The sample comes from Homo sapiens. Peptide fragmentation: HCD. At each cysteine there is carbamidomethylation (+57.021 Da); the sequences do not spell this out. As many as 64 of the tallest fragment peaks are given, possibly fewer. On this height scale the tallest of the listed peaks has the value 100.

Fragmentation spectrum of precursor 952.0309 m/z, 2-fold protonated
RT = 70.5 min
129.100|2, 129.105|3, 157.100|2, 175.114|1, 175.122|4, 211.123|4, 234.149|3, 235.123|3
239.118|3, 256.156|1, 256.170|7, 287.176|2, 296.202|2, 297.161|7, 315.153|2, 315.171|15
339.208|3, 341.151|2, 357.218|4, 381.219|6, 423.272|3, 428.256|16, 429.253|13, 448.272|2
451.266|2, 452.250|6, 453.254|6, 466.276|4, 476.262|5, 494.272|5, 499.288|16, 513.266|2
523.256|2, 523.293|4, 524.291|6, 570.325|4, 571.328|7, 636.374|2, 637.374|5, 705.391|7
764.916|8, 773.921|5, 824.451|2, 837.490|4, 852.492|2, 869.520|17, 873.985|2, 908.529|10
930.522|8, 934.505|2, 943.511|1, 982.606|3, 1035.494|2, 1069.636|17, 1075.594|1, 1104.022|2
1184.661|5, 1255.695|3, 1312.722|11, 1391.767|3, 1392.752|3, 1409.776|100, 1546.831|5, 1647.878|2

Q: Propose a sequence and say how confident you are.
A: (carb)-LVTHPGADSLPGLNSLLR, 0.99

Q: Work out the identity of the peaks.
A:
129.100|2 ?, 129.105|3 a1, 157.100|2 b1, 175.114|1 ?, 175.122|4 y1, 211.123|4 ?, 234.149|3 ?, 235.123|3 ?
239.118|3 ?, 256.156|1 ?, 256.170|7 b2, 287.176|2 ?, 296.202|2 ?, 297.161|7 ?, 315.153|2 ?, 315.171|15 ?
339.208|3 b3-H2O, 341.151|2 ?, 357.218|4 b3, 381.219|6 ?, 423.272|3 ?, 428.256|16 ?, 429.253|13 ?, 448.272|2 ?
451.266|2 ?, 452.250|6 ?, 453.254|6 ?, 466.276|4 a4, 476.262|5 b4-H2O, 494.272|5 b4, 499.288|16 ?, 513.266|2 ?
523.256|2 ?, 523.293|4 ?, 524.291|6 ?, 570.325|4 ?, 571.328|7 ?, 636.374|2 ?, 637.374|5 ?, 705.391|7 y14^2+
764.916|8 y15-H2O^2+, 773.921|5 y15^2+, 824.451|2 y16^2+, 837.490|4 ?, 852.492|2 y8-NH3, 869.520|17 y8, 873.985|2 y17^2+, 908.529|10 ?
930.522|8 ?, 934.505|2 ?, 943.511|1 precursor-NH3^2+, 982.606|3 y9, 1035.494|2 ?, 1069.636|17 y10, 1075.594|1 ?, 1104.022|2 ?
1184.661|5 y11, 1255.695|3 y12, 1312.722|11 y13, 1391.767|3 y14-H2O, 1392.752|3 y14-NH3, 1409.776|100 y14, 1546.831|5 y15, 1647.878|2 y16

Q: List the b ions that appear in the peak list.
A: b1, b2, b3 and b4.

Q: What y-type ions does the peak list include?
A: y1, y8, y9, y10, y11, y12, y13, y14, y15, y16 and y17.